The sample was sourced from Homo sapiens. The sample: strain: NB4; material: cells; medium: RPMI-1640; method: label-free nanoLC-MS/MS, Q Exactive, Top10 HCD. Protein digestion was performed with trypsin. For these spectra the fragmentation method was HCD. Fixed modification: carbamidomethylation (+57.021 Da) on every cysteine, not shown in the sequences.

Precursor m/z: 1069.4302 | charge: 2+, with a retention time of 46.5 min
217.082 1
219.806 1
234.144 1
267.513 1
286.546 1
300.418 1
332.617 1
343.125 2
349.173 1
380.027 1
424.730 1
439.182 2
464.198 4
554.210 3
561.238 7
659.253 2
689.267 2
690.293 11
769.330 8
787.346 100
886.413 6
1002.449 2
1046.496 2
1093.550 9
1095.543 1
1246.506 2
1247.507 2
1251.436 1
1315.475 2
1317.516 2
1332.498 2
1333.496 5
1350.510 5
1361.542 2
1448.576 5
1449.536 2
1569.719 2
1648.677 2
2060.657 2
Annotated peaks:
234.144: y_2 +SK
349.173: y_3 +D
464.198: y_4 +D
690.293: y_6 +PE
787.346: y_7 +P
886.413: y_8 +V
1246.506: y_11 +NMD
1361.542: y_12 +D
1448.576: y_13 +S
1648.677: y_15 +AE
689.267: b_7
1251.436: b_12
1350.510: b_13 +V
769.330: y_7-H2O
343.125: b_4-H2O
1332.498: b_13-H2O
1333.496: b_13-NH3
217.082: internal SE
439.182: internal PPED
554.210: internal PPEDD
1247.507: y_11 isotope
Proposed sequence: GSSEQAESDNMDVPPEDDSK via the M+1 peak (fairly high)
Calculated mass: 2135.8437 Da; Bond coverage: 10 of 19; Precursor neutral mass: 2136.846 Da (M+1 peak); Order taken from the database: G1-Q5, A6-E7, N10-D12, P15-E16, S19-K20